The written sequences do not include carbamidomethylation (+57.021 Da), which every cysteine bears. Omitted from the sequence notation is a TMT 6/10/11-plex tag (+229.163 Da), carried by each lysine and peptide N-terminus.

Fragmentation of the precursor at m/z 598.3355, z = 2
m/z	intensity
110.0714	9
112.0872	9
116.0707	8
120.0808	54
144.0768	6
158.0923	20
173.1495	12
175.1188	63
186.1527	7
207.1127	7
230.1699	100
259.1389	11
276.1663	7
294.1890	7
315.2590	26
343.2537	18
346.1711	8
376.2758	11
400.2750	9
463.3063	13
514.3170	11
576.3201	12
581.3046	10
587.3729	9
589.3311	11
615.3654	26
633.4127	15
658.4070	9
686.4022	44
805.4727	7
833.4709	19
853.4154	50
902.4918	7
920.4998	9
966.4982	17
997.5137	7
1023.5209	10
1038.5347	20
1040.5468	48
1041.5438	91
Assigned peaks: 175.12 y1 +R; 276.17 y2 +T; 581.30 y5 +AFS; 853.42 y8 +GNT; 343.25 b1 +I; 400.28 b2 +G; 514.32 b3 +N; 615.37 b4 +T; 686.40 b5 +A; 833.47 b6 +F; 920.50 b7 +S; 158.09 y1-NH3; 259.14 y2-NH3; 346.17 y3-NH3; 902.49 b7-H2O; 315.26 a1; 587.37 a4; 658.41 a5; 805.47 a6; 589.33 precursor-H2O++; 112.09 R-NH3 immonium; 120.08 F immonium; 230.17 whole tag
Peptide: IGNTAFSTR 0.99
Monoisotopic mass: 1194.6560 Da
Mass error: +0.4 ppm
Intensity explained: 64%
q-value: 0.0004
Protein's organism: Rattus norvegicus
Residues whose order the peaks leave open: none

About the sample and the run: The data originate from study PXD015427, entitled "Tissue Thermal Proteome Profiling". Derived from Rattus norvegicus. The proteins underwent trypsin digestion. Instrument = Q Exactive; fragmentation = HCD.